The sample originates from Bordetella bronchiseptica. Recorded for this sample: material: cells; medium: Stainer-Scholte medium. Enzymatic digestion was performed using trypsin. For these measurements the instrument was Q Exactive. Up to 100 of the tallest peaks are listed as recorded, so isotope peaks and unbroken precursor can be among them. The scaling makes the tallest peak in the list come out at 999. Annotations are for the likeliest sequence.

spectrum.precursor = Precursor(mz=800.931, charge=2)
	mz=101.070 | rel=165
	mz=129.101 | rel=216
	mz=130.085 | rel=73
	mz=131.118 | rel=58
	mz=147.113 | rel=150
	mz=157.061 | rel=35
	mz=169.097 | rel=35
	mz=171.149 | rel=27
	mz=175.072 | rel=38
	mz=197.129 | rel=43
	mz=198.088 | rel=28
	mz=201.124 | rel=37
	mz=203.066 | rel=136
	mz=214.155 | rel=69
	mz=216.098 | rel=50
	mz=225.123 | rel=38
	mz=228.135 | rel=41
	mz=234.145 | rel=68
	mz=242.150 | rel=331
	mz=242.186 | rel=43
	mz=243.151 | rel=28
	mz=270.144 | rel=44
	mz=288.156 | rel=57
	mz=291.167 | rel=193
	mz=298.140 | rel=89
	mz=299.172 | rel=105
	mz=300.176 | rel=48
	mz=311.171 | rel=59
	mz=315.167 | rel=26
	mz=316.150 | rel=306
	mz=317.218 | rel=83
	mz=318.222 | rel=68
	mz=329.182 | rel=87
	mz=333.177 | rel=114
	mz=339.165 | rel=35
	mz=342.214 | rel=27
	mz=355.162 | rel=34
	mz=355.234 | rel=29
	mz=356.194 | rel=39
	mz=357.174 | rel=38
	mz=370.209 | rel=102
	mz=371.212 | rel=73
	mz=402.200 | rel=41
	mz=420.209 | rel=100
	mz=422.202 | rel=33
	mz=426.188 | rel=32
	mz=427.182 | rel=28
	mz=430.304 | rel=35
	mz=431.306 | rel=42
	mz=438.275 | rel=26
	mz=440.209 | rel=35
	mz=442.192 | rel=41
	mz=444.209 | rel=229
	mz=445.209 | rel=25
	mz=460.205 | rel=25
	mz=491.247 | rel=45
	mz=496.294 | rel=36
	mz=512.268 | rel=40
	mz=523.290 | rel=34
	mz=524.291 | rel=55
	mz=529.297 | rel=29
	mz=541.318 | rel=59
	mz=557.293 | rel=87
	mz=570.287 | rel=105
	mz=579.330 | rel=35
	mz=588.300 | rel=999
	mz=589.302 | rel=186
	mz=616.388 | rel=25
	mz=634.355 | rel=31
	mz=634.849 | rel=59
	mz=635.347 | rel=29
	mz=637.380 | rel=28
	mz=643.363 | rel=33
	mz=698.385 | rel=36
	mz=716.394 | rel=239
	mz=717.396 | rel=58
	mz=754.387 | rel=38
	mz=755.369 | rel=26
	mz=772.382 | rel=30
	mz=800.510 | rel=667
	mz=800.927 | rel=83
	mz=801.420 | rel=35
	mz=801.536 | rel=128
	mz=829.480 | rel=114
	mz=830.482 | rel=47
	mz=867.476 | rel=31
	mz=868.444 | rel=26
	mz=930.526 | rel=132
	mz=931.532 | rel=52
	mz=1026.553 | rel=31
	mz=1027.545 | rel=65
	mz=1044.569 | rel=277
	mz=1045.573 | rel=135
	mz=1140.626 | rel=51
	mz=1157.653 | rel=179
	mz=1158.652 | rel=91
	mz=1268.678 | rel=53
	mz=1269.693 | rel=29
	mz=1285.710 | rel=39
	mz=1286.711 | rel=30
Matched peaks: y1 (147.113); y2 (234.145); y3 (291.167); y4 (420.209); y5 (491.247); y6 (588.300); y7 (716.394); y8 (829.480); y9 (930.526); y10 (1044.569); y11 (1157.653); y11++ (579.330); y12 (1285.710); y12++ (643.363); b2 (203.066); b3 (316.150); b4 (444.209); b5 (557.293); b7 (772.382); y1-H2O (129.101); y1-NH3 (130.085); y4-H2O (402.200); y6-H2O (570.287); y7-H2O (698.385); y10-H2O (1026.553); y10-NH3 (1027.545); y11-NH3 (1140.626); y12-NH3 (1268.678); y12-H2O++ (634.355); y12-NH3++ (634.849); b3-H2O (298.140); b4-NH3 (427.182); b8-NH3 (868.444); a2 (175.072); a3 (288.156); a5 (529.297); precursor++ (800.927); PA internal (169.097); NT-H2O internal (198.088); IQ-CO internal (214.155); NT internal (216.098); LN internal (228.135); IQ internal (242.150); LK internal (242.186); LNT-H2O internal (311.171); LNT internal (329.182); PAEG internal (355.162); IQL internal (355.234); QLN internal (356.194); PAEGS internal (442.192); immonium Q (101.070); IQ internal M+1 (243.151); b4 M+1 (445.209); y6 M+1 (589.302); y12-NH3++ M+1 (635.347); y7 M+1 (717.396); y8 M+1 (830.482); y9 M+1 (931.532); y10 M+1 (1045.573); y11 M+1 (1158.652); y12 M+1 (1286.711)
Rank 1: SDIQLNTLKPAEGSK [99%]
Modifications: none
Theoretical neutral mass: 1599.8468 Da
Protein match: Large ribosomal subunit protein uL15 (rplO, Q7WRA4)
Stretches of unproven order: S1-D2